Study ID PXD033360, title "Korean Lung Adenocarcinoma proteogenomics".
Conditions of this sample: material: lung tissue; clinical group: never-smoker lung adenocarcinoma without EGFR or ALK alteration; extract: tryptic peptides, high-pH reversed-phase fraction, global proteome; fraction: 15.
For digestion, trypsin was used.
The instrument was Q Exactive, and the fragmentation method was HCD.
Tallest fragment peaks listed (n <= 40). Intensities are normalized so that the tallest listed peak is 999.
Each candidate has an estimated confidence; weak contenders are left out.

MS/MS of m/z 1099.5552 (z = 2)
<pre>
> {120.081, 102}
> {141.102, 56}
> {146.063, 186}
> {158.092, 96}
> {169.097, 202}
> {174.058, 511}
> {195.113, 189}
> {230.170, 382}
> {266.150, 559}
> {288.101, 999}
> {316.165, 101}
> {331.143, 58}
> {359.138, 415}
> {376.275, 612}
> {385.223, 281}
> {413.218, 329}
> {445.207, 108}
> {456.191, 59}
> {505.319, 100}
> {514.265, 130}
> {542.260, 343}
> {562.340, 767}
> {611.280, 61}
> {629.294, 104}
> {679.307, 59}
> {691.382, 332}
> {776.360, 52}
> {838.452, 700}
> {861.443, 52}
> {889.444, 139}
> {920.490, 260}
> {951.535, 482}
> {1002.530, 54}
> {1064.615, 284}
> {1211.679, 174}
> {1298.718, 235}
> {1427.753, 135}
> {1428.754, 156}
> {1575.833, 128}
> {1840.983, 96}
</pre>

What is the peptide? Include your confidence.
[Acetyl]-MNAPPAFESFLLFEGEK[TMT6plex] (confidence 0.99)

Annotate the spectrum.
376.275 -> y1, 505.319 -> y2, 562.340 -> y3, 691.382 -> y4, 838.452 -> y5, 951.535 -> y6, 1064.615 -> y7, 1211.679 -> y8, 1298.718 -> y9, 1427.753 -> y10, 920.490 -> y14²⁺, 174.058 -> b1, 288.101 -> b2, 359.138 -> b3, 456.191 -> b4, 146.063 -> a1, 331.143 -> a3, 141.102 -> internal AP-CO, 169.097 -> internal AP, 195.113 -> internal PP, 266.150 -> internal APP, 316.165 -> internal PAF, 413.218 -> internal PPAF, 445.207 -> internal PAFE, 542.260 -> internal PPAFE, 629.294 -> internal PPAFES, 679.307 -> internal PAFESF, 120.081 -> F immonium, 230.170 -> whole tag, 1428.754 -> y10 isotope

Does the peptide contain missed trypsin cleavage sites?
Zero missed sites.

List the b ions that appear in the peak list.
b1, b2, b3 and b4.

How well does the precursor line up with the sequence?
The m/z calculates to 1099.5557, so the error is -0.4 ppm.